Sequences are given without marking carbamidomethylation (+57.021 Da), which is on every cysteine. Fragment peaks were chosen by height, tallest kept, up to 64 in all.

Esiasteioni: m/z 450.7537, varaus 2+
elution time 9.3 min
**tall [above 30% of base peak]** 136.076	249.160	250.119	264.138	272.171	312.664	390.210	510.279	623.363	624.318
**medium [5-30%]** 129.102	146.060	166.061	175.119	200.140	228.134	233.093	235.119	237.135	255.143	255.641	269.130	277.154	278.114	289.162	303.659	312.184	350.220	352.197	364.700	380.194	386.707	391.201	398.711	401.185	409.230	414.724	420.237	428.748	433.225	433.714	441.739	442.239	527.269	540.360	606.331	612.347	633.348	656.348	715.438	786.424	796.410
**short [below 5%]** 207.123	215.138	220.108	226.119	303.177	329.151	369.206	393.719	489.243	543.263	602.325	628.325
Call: NLIRDNR (prob. 60%)
Neutral mass: 899.493 Da
Peaks accounted for:
ion	m/z
b4^2	249.160
y2	289.162
b5	612.347
p-17^2	442.239
y1	175.119
a2	200.140
y5-17	656.348
b2	228.134
y4-17	543.263

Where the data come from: Origin (species): Mus musculus. Conditions of this sample: material: kidney; time: adult; extract: 80S ribosome (monosome) proteins. Proteins were cut into peptides with trypsin. For these measurements the instrument was Orbitrap Fusion Lumos and fragmentation was done by HCD.